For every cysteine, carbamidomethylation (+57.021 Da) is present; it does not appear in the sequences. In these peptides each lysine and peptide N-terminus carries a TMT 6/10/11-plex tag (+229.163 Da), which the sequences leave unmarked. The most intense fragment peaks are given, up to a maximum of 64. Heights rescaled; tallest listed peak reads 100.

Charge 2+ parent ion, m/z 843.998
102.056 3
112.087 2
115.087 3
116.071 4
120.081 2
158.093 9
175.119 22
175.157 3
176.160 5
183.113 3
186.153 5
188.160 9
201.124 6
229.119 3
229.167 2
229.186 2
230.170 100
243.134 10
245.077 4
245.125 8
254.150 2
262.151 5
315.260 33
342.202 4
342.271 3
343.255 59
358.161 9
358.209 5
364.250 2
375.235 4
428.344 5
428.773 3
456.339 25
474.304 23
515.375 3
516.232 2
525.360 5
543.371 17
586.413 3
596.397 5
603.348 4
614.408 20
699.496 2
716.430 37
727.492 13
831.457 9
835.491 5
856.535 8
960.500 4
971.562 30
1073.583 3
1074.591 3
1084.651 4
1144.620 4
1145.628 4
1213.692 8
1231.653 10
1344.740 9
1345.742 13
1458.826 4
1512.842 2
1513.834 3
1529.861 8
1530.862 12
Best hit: LLSALEDLEVLSR
Estimated confidence: 0.99
Modifications: only the fixed ones
Calculated mass: 1685.9766 Da
Intensity explained: 88%
Bond coverage: 12 of 12
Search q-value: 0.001
Order not shown by the fragments: none
Ion assignments: 230.170 cleaved tag, 343.255 b1, 716.430 y6, 315.260 a1, 971.562 b7, 456.339 b2, 474.304 y4, 175.119 y1, 614.408 b4, 543.371 b3, 727.492 b5, 1345.742 y12 iso1, 1231.653 y11, 243.134 internal LE, 358.161 internal LED, 158.093 y1-NH3, 1344.740 y12, 831.457 y7, 856.535 b6, 245.125 y2-NH3, 1213.692 b9, 201.124 internal LS, 525.360 b3-H2O, 358.209 y3-NH3, 262.151 y2, 428.344 a2, 596.397 b4-H2O, 835.491 precursor-NH3^2, 375.235 y3, 1145.628 y10 iso1, 342.202 internal LEV, 960.500 y8, 1084.651 b8, 1144.620 y10, 603.348 y5, 245.077 internal ED, 229.119 internal DL, 586.413 a4, 1074.591 y9 iso1, 1073.583 y9, 102.056 immonium E, 515.375 a3, 183.113 internal LS-H2O, 112.087 immonium R-NH3, 699.496 a5

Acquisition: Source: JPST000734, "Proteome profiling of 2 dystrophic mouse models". Sample: Mus musculus. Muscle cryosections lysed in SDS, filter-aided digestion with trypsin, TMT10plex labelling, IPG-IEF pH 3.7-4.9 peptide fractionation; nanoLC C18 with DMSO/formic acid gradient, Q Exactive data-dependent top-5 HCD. Sample details: strain: C57BL/6 background; material: tibialis anterior muscle; health: mixed: healthy and Duchenne muscular dystrophy models; multiplexed genotypes: wild type, mdx, mdx52 (3 mice each); fraction: IEF fraction 26. Proteolysis was carried out with trypsin. MS instrument: Q Exactive | fragmentation: HCD.